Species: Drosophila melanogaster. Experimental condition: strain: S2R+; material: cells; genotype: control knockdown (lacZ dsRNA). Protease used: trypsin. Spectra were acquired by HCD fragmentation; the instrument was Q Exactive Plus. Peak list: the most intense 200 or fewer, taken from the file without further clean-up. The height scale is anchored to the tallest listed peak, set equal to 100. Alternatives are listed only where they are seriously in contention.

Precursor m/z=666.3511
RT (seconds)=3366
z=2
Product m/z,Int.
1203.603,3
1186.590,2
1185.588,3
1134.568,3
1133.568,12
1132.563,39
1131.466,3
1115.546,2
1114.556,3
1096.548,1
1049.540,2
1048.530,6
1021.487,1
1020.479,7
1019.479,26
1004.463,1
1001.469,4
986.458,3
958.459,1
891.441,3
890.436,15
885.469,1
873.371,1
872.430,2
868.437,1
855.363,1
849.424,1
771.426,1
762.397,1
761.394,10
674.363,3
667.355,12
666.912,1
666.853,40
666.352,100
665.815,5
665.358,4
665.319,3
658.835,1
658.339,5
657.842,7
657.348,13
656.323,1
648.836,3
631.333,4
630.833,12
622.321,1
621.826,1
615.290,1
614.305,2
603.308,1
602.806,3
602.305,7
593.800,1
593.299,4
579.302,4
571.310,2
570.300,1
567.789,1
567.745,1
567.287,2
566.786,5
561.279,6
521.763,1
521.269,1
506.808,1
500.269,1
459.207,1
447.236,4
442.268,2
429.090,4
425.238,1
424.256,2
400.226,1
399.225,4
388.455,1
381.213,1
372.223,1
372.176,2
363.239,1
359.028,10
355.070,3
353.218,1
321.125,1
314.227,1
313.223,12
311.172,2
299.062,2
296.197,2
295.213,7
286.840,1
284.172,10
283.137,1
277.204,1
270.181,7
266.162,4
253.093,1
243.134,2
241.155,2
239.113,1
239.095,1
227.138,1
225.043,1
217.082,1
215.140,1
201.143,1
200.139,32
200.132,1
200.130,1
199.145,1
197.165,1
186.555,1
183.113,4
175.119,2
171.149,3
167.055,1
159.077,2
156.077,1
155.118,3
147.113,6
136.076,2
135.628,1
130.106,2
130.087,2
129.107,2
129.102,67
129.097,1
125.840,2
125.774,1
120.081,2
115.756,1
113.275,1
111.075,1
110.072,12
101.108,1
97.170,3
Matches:
1) AKLEESLNYHK 0.99
PTMs: none; Formula: C59H94N16O19; Calculated mass: 1330.6881 Da; Explained intensity: 78%; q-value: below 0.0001; Protein match: Karst, isoform E (kst, A8JNJ6); Protein positions: 1652-1662; Protein's organism: Drosophila melanogaster; Neutral mass: 1330.688 Da; Stretches of unproven order: none
Assignments: y1+ = 147.113; y2+ = 284.172; y3+ = 447.236; y4+ = 561.279; y5+ = 674.363; y6+ = 761.394; y7+ = 890.436; y8+ = 1019.479; y9+ = 1132.563; y9++ = 566.786; y10++ = 630.833; b2+ = 200.139; b3+ = 313.223; b4+ = 442.268; b5+ = 571.310; b7+ = 771.426; b8+ = 885.469; b9+ = 1048.530; b10+ = 1185.588; b10++ = 593.299; y1-H2O+ = 129.102; y1-NH3+ = 130.087; y2-H2O+ = 266.162; y7-H2O+ = 872.430; y8-H2O+ = 1001.469; y9-H2O+ = 1114.556; y10-H2O++ = 621.826; y10-NH3++ = 622.321; b2-NH3+ = 183.113; b3-H2O+ = 295.213; b3-NH3+ = 296.197; b4-H2O+ = 424.256; b4-NH3+ = 425.238; b8-NH3+ = 868.437; parent-H2O++ = 657.348; parent++ = 666.352; LE-CO internal = 215.140; ES internal = 217.082; LE internal = 243.134; LEE internal = 372.176; LEES internal = 459.207; KLEE internal = 500.269; imm(K) = 101.108; imm(H) = 110.072; imm(Y) = 136.076; imm(H) isotope = 111.075; y1-H2O+ isotope = 130.106; b2+ isotope = 201.143; b3+ isotope = 314.227; y9++ isotope = 567.287; y9++ 2nd isotope = 567.789; b10++ isotope = 593.800; y10++ isotope = 631.333; parent++ isotope = 666.853; parent++ 2nd isotope = 667.355; y6+ isotope = 762.397; y7+ isotope = 891.441; y8+ isotope = 1020.479; y8+ 2nd isotope = 1021.487; b9+ isotope = 1049.540; y9+ isotope = 1133.568; y9+ 2nd isotope = 1134.568; b10+ isotope = 1186.590